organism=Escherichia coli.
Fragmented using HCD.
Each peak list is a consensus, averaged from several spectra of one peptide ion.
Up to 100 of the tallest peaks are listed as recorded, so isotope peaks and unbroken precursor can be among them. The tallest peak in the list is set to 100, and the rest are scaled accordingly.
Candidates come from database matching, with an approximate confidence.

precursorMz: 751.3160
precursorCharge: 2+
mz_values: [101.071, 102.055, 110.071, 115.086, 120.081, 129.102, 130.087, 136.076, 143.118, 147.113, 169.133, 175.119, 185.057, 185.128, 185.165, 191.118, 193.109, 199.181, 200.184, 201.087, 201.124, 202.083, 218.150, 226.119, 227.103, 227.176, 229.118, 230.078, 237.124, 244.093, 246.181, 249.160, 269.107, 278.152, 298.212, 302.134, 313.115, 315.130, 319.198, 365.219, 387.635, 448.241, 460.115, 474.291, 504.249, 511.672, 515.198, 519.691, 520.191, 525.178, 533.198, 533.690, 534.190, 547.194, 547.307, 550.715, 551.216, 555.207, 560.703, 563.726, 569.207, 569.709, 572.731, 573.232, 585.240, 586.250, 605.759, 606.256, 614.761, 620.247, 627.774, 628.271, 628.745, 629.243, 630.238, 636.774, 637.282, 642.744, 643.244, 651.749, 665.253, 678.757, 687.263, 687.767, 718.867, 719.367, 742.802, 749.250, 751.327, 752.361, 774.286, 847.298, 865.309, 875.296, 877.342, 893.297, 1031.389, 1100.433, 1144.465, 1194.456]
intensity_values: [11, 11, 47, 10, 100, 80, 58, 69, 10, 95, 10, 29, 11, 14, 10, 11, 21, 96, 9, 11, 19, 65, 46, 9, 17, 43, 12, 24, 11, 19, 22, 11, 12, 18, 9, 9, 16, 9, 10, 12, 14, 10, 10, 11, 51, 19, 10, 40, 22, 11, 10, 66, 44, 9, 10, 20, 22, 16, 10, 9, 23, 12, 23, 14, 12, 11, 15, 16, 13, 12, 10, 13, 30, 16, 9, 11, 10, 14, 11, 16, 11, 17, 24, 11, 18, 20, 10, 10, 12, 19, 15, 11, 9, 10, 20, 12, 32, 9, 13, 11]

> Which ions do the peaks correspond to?
147.113: y1+ +K
218.150: y2+ +A
365.219: y3+ +F
230.078: b2+ +ND
129.102: y1-H2O+
130.087: y1-NH3+
201.124: y2-NH3+
627.774: y10-H2O++
628.271: y10-NH3++
313.115: b3-H2O+
202.083: a2+
742.802: p-NH3++
751.327: p++
460.115: internal E(+37.96)YE
102.055: E immonium
120.081: F immonium
136.076: Y immonium

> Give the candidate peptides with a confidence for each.
NDTYLEYEAFAK + a potassium ion in place of a proton (+37.956 Da) (site open)
Posterior probability: 0.99

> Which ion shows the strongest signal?
m/z 120.081, ion F immonium, the immonium ion of phenylalanine.

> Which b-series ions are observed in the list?
b2.